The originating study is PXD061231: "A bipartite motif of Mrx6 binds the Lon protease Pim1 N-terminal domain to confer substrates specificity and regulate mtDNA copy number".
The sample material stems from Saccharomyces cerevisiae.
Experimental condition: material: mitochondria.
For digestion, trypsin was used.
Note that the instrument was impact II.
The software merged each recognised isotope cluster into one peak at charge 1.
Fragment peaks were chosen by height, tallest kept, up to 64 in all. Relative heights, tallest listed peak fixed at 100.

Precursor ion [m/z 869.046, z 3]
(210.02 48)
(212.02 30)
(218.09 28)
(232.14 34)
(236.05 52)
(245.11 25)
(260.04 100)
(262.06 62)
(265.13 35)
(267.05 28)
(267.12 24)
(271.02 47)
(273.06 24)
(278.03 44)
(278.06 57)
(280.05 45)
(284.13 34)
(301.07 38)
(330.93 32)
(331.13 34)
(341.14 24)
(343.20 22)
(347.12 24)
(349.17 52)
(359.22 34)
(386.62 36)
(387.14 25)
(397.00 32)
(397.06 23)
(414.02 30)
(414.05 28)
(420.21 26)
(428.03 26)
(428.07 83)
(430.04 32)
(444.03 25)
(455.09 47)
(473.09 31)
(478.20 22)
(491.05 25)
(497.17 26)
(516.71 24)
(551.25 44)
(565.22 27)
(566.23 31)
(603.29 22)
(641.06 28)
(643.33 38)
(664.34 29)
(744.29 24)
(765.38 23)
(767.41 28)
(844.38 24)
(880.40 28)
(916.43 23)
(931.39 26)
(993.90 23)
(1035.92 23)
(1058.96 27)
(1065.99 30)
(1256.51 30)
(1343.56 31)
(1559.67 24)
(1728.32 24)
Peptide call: SGGSDASQDRAAGGGSSFMNTLMADSK - 90%
Mods: none
Molecular formula: C102H165N33O43S2
Monoisotopic mass: 2604.1180 Da
Share of listed intensity explained: 14%
Bonds covered: 7 of 26
Taxon: Saccharomyces cerevisiae
Precursor neutral mass: 2604.116 Da
Ions assigned:
(210.02 48) ?
(212.02 30) ?
(218.09 28) ?
(232.14 34) ?
(236.05 52) ?
(245.11 25) ?
(260.04 100) ?
(262.06 62) ?
(265.13 35) ?
(267.05 28) ?
(267.12 24) ?
(271.02 47) ?
(273.06 24) ?
(278.03 44) ?
(278.06 57) ?
(280.05 45) ?
(284.13 34) ?
(301.07 38) ?
(330.93 32) ?
(331.13 34) ?
(341.14 24) ?
(343.20 22) ?
(347.12 24) ?
(349.17 52) y3
(359.22 34) ?
(386.62 36) ?
(387.14 25) ?
(397.00 32) ?
(397.06 23) ?
(414.02 30) ?
(414.05 28) ?
(420.21 26) y4
(428.03 26) ?
(428.07 83) ?
(430.04 32) ?
(444.03 25) ?
(455.09 47) ?
(473.09 31) ?
(478.20 22) ?
(491.05 25) ?
(497.17 26) ?
(516.71 24) b11++
(551.25 44) y5
(565.22 27) ?
(566.23 31) ?
(603.29 22) ?
(641.06 28) ?
(643.33 38) ?
(664.34 29) y6
(744.29 24) ?
(765.38 23) y7
(767.41 28) ?
(844.38 24) ?
(880.40 28) ?
(916.43 23) ?
(931.39 26) ?
(993.90 23) ?
(1035.92 23) ?
(1058.96 27) ?
(1065.99 30) y21++
(1256.51 30) b15-H2O
(1343.56 31) b16-H2O
(1559.67 24) ?
(1728.32 24) ?